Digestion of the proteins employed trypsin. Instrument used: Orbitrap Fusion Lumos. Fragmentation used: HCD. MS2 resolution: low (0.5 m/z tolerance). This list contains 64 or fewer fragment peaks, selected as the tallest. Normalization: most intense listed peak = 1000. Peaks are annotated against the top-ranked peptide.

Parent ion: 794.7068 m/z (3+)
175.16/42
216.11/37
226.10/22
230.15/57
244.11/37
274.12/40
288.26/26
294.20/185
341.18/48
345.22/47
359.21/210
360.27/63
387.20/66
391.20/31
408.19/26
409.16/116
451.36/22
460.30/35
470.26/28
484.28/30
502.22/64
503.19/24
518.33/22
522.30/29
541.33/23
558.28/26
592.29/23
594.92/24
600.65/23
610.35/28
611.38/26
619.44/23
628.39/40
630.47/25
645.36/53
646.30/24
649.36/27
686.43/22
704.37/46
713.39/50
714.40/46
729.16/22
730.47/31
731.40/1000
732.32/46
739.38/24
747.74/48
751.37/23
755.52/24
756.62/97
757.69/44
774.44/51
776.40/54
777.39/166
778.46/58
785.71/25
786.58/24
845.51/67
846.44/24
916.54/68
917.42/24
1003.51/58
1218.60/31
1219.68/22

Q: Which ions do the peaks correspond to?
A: 359.21 y(3), 558.28 y(5), 645.36 y(6), 774.44 y(7), 845.51 y(8), 916.54 y(9), 1003.51 y(10), 1218.60 y(12), 756.62 y(15)²⁺, 470.26 y(4)-NH3, 226.10 b(2)-H2O, 216.11 a(2), 360.27 y(3) iso1, 646.30 y(6) iso1, 846.44 y(8) iso1, 917.42 y(9) iso1, 1219.68 y(12) iso1

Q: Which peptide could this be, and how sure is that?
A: NEPLSENSPPVNTSAAESAQPDK (confidence 0.99)

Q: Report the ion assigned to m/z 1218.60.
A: m/z 1218.60 represents y(12), namely the last 12 residues (NTSAAESAQPDK), charge 1+.

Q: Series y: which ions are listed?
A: y3, y5, y6, y7, y8, y9, y10, y12 and y15.